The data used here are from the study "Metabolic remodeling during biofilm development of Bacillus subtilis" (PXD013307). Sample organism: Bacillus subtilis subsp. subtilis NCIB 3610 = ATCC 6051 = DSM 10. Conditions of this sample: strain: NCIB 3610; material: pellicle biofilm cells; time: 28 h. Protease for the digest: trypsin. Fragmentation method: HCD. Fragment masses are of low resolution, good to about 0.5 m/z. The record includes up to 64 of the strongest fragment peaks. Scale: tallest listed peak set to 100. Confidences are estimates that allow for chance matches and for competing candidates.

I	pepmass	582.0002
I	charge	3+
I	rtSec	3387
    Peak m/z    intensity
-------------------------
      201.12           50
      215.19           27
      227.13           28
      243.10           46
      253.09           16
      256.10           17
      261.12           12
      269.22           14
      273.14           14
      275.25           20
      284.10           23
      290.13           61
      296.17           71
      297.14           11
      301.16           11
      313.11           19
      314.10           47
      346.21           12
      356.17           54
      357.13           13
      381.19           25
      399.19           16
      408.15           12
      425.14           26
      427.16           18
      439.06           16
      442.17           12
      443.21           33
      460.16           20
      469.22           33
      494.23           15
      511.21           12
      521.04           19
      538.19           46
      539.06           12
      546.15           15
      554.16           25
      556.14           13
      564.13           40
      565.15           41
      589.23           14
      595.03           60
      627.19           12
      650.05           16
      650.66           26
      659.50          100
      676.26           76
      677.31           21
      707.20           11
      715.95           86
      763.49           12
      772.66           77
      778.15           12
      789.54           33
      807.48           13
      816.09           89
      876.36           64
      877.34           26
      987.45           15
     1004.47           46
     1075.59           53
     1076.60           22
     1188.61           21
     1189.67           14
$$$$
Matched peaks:
201.12,b2
275.25,y2
296.17,b3-18
314.10,b3
346.21,y3
399.19,a4
427.16,b4
439.06,y8^2
442.17,y4-18
460.16,y4
469.22,b9-18^2
538.19,y10^2
556.14,b5
589.23,y5
595.03,y11^2
659.50,y12^2
676.26,y6
677.31,y6+i
715.95,y13^2
763.49,y14-18^2
772.66,y14^2
789.54,y7
816.09,y15^2
876.36,y8
877.34,y8+i
1004.47,y9
1075.59,y10
1076.60,y10+i
1188.61,y11
1189.67,y11+i
Peptide: LSLIELAQSISENAKK
Probability: 0.99
Chemical formula: C76H134N20O26
Calculated monoisotopic mass: 1742.9778 Da
Matched intensity: 61%
Bonds covered: 14 of 15
Source protein: Dihydrolipoyllysine-residue acetyltransferase component of acetoin cleaving system (acoC, O31550)
Protein positions: 285-300
Measured neutral mass: 1742.979 Da
Order not shown by the fragments: none